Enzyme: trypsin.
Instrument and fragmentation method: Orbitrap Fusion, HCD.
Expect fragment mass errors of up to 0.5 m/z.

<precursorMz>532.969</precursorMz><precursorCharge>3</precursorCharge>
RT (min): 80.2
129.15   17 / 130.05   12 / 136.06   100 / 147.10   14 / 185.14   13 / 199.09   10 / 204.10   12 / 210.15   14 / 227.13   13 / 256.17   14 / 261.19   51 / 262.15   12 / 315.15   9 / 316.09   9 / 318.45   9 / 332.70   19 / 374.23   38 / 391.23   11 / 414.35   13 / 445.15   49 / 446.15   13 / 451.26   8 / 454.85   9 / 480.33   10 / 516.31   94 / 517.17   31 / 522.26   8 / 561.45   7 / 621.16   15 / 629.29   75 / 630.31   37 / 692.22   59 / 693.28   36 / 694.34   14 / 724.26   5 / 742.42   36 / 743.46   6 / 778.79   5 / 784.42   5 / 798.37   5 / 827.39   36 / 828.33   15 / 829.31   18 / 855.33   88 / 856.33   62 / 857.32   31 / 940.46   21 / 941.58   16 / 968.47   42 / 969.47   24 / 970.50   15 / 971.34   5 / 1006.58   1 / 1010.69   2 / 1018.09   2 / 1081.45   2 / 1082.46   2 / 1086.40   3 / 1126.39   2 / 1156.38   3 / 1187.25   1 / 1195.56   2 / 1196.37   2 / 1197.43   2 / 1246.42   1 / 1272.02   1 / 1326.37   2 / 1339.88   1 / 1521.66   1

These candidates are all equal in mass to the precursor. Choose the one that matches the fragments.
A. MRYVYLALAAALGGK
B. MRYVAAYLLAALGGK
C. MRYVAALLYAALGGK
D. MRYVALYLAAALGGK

MRYVAAYLLAALGGK, listed as B.

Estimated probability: 99%
Assignments:
136.06 → immonium Y
516.31 → y6
855.33 → b7
629.29 → y7
856.33 → b7 13C
692.22 → b6
261.19 → y3
445.15 → y5
968.47 → b8
374.23 → y4
630.31 → y7 13C
742.42 → y8
517.17 → y6 13C
969.47 → b8 13C
129.15 → y1-18
621.16 → b5
147.10 → y1
446.15 → y5 13C
204.10 → y2
315.15 → y7^2+
451.26 → b3
522.26 → a4
743.46 → y8 13C
1081.45 → b9